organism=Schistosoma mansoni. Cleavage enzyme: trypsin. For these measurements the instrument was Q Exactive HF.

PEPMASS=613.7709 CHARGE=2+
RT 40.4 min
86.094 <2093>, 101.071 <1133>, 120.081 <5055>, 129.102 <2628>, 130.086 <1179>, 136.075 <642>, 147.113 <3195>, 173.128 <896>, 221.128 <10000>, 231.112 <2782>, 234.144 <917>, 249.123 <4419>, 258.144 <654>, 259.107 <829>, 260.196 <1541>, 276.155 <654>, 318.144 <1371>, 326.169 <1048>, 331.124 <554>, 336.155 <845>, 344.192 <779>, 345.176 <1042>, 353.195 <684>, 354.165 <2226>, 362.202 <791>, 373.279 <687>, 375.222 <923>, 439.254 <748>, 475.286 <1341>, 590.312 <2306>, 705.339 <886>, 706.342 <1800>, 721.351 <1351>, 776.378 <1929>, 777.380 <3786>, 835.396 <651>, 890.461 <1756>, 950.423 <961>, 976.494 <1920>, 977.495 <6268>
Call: EFDNMDIQSK
Confidence in the match: near certain, 99%
Next best: none
PTMs: none; Monoisotopic mass: 1225.5285 Da; Error: -1.0 ppm; Share of listed intensity explained: 41%; Backbone bonds with an ion: 8 of 9; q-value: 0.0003; Protein: Vacuolar assembly/sorting protein D1D2-like protein (Q15EU1); Residues: 118-127; Species: Schistosoma mansoni
Assignments:
  86.094 Imm-L/I
  101.071 Imm-Q
  120.081 Imm-F
  129.102 y1-18
  130.086 y1-17
  147.113 y1
  234.144 y2
  249.123 a2
  259.107 b2-18
  344.192 y3-18
  345.176 y3-17
  362.202 y3
  475.286 y4
  590.312 y5
  721.351 y6
  835.396 y7
  950.423 y8
Probable second peptide in the scan: TFSLASNEVEK, charge 2, m/z 612.81; its peaks: y2 276.155, b3 336.155, y3 375.222, y6 705.339, y7 776.378, y9 976.494